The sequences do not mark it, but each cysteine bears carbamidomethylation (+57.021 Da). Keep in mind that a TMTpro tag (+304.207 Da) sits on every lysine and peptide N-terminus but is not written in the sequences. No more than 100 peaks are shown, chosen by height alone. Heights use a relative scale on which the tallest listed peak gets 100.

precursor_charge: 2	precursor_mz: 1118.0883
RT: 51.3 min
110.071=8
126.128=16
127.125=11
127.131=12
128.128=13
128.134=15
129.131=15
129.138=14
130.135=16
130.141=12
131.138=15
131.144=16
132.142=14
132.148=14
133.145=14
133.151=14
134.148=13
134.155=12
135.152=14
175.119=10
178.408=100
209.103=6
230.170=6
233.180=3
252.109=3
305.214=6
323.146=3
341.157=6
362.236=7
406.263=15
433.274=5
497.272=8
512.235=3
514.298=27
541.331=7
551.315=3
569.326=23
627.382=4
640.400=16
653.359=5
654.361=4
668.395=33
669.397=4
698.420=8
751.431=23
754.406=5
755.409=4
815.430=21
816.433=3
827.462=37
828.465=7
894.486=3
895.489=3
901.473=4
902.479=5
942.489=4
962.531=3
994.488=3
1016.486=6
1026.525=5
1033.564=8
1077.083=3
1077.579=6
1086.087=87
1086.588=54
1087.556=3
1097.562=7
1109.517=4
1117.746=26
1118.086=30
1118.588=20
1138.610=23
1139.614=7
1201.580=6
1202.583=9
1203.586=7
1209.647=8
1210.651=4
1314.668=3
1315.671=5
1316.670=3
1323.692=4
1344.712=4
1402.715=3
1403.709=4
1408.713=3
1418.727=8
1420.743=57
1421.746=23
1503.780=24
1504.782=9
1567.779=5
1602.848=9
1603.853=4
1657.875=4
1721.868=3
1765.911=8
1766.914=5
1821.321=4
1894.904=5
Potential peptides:
1) TYVM[Oxidation]PNAPVDEAIPLER [99%]
Theoretical neutral mass: 2234.1578 Da
Explained intensity: 77%
Bonds covered: 13 of 16
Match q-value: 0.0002
Protein match: Endonuclease G, mitochondrial (ENDOG, Q14249)
Protein positions: 246-262
Order not fixed by the main ion series: P8-V9, P14-E16
Fragment matches: 126.128 reporter ion | 127.125 reporter ion | 127.131 reporter ion | 128.128 reporter ion | 128.134 reporter ion | 129.131 reporter ion | 129.138 reporter ion | 130.135 reporter ion | 130.141 reporter ion | 131.138 reporter ion | 131.144 reporter ion | 132.142 reporter ion | 132.148 reporter ion | 133.145 reporter ion | 133.151 reporter ion | 134.148 reporter ion | 134.155 reporter ion | 135.152 reporter ion | 175.119 y1 | 305.214 intact tag | 406.263 b1 | 497.272 y4-NH3 | 512.235 PVDEA internal | 514.298 y4 | 541.331 a2 | 551.315 b2-H2O | 569.326 b2 | 627.382 y5 | 640.400 a3 | 668.395 b3 | 669.397 b3 13C | 698.420 y6 | 751.431 b4-CH4SO | 815.430 b4 | 816.433 b4 13C | 827.462 y7 | 828.465 y7 13C | 942.489 y8 | 962.531 b6-CH4SO | 1026.525 b6 | 1033.564 b7-CH4SO | 1086.087 prec-CH4SO 2+ | 1086.588 prec-CH4SO 2+ 13C | 1097.562 b7 | 1118.086 prec 2+ | 1118.588 prec 2+ 13C | 1138.610 y10 | 1139.614 y10 13C | 1209.647 y11 | 1210.651 y11 13C | 1323.692 y12 | 1344.712 b10-CH4SO | 1403.709 y13-NH3 | 1408.713 b10 | 1420.743 y13 | 1421.746 y13 13C | 1503.780 y14-CH4SO | 1504.782 y14-CH4SO 13C | 1567.779 y14 | 1602.848 y15-CH4SO | 1603.853 y15-CH4SO 13C | 1657.875 b13-CH4SO | 1721.868 b13 | 1765.911 y16-CH4SO | 1766.914 y16-CH4SO 13C

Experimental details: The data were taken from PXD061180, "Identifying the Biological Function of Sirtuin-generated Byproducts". Derived from Homo sapiens. Peptides were produced with trypsin as the protease. Spectra were recorded on Orbitrap Fusion Lumos using HCD fragmentation.